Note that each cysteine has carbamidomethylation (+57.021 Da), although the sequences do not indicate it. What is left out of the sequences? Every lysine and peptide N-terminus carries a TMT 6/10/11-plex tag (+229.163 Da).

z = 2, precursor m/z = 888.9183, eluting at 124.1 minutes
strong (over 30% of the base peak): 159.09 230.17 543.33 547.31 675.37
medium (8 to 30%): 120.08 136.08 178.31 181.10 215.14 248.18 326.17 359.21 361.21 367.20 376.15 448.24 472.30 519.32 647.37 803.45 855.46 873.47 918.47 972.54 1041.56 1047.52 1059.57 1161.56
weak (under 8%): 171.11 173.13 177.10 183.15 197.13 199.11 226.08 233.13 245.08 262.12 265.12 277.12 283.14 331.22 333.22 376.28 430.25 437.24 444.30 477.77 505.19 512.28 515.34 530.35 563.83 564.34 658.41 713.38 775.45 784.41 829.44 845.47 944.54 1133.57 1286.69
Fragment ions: Imm-F at 120.08, Imm-Y at 136.08, Imm-W at 159.09, cleaved tag at 230.17, y2-18 at 265.12, a1 at 331.22, b1 at 359.21, internal PYD at 376.15, a2 at 444.30, b2 at 472.30, internal PYDE at 505.19, a3 at 515.34, b3 at 543.33, a5 at 775.45, b5 at 803.45, b6 at 918.47, b7 at 1047.52, a8 at 1133.57, b8 at 1161.56
First choice: ELAPYDENWFYT (confidence 99%)
Mods: only the fixed ones
Chemical formula: C82[13C]4H114N15[15N]O25
Precursor mass error: -1.4 ppm
Explained intensity: 40%
Neutral mass: 1775.822 Da
Termini: one end was not made by the enzyme

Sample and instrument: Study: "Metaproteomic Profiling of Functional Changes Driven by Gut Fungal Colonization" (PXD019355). The origin of the sample is Mus musculus. Experimental condition: material: jejunal tissue. The protease here was trypsin. Instrument and fragmentation method: Orbitrap Fusion Lumos, HCD.